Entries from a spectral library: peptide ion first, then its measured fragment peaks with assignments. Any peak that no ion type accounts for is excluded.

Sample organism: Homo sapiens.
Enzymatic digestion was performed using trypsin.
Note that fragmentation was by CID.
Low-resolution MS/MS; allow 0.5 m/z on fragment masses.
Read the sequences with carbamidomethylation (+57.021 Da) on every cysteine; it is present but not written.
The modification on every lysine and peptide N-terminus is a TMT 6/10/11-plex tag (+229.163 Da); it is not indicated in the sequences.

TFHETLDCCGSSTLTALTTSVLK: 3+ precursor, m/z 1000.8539
mass_to_charge = 376.34, rel = 0.247, annotation = y1
mass_to_charge = 377.27, rel = 0.043, annotation = y1 13C
mass_to_charge = 489.35, rel = 0.609, annotation = y2
mass_to_charge = 490.39, rel = 0.142, annotation = y2 13C
mass_to_charge = 588.42, rel = 0.220, annotation = y3
mass_to_charge = 589.40, rel = 0.079, annotation = y3 13C
mass_to_charge = 675.45, rel = 0.325, annotation = y4
mass_to_charge = 676.47, rel = 0.127, annotation = y4 13C
mass_to_charge = 776.44, rel = 0.309, annotation = y5
mass_to_charge = 777.46, rel = 0.129, annotation = y5 13C
mass_to_charge = 854.64, rel = 0.292, annotation = b13-H2O++
mass_to_charge = 863.59, rel = 0.132, annotation = b13++
mass_to_charge = 877.46, rel = 0.408, annotation = y6
mass_to_charge = 878.64, rel = 0.214, annotation = y6 13C
mass_to_charge = 920.31, rel = 0.251, annotation = b14++
mass_to_charge = 958.38, rel = 0.060, annotation = b6
mass_to_charge = 959.53, rel = 0.046, annotation = b6 13C
mass_to_charge = 961.77, rel = 0.606, annotation = b15-H2O++
mass_to_charge = 970.91, rel = 0.295, annotation = b15++
mass_to_charge = 990.52, rel = 0.209, annotation = y7
mass_to_charge = 991.65, rel = 0.116, annotation = y7 13C
mass_to_charge = 1006.35, rel = 0.178, annotation = b16++
mass_to_charge = 1062.76, rel = 1.000, annotation = b17++
mass_to_charge = 1073.45, rel = 0.089, annotation = b7
mass_to_charge = 1074.48, rel = 0.056, annotation = b7 13C
mass_to_charge = 1113.52, rel = 0.454, annotation = b18++
mass_to_charge = 1162.68, rel = 0.140, annotation = y9
mass_to_charge = 1163.99, rel = 0.286, annotation = b19++
mass_to_charge = 1275.70, rel = 0.038, annotation = y10
mass_to_charge = 1276.69, rel = 0.032, annotation = y10 13C
Match confidence: firm, 99%

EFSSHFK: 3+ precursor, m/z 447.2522
mass_to_charge = 330.84, rel = 0.273, annotation = y3++
mass_to_charge = 376.23, rel = 1.000, annotation = y1
mass_to_charge = 377.31, rel = 0.153, annotation = y1 13C
mass_to_charge = 400.39, rel = 0.284, annotation = b5-H2O++
mass_to_charge = 409.29, rel = 0.404, annotation = b5++
mass_to_charge = 441.33, rel = 0.378, annotation = precursor-H2O+++
mass_to_charge = 491.77, rel = 0.142, annotation = y6++
mass_to_charge = 523.28, rel = 0.891, annotation = y2
mass_to_charge = 524.18, rel = 0.214, annotation = y2 13C
mass_to_charge = 593.28, rel = 0.210, annotation = b3
mass_to_charge = 680.27, rel = 0.448, annotation = b4
mass_to_charge = 681.33, rel = 0.070, annotation = b4 13C
Match confidence: firm, 98%